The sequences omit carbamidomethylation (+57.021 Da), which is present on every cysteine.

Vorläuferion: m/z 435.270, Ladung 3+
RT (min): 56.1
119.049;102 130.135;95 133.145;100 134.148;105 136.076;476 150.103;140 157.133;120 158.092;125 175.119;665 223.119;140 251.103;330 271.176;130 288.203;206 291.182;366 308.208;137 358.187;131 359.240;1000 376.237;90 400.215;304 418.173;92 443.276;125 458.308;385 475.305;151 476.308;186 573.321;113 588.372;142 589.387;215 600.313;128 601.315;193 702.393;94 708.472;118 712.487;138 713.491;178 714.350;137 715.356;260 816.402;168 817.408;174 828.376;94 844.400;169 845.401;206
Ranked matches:
* RPALLAHSVAIR: 0.90
Theoretical neutral mass: 1302.7884 Da; Explained intensity: 31%; Bond coverage: 4 of 11; Source protein: Probable phosphoglycerate mutase (Phosphoglyceromutase) (Phosphoglycerate phosphomutase) (Rv3837c, P96241); Protein positions: 48-59; Observed mass: 1302.788 Da
Explained peaks: y1-17 158.092, y1 175.119, y2-17 271.176, y2 288.203, y3 359.240, y4 458.308

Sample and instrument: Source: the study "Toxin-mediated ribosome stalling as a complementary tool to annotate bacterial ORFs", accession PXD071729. Species: Mycobacterium tuberculosis H37Rv. Digestion of the proteins employed trypsin. Spectrometer: Orbitrap Eclipse.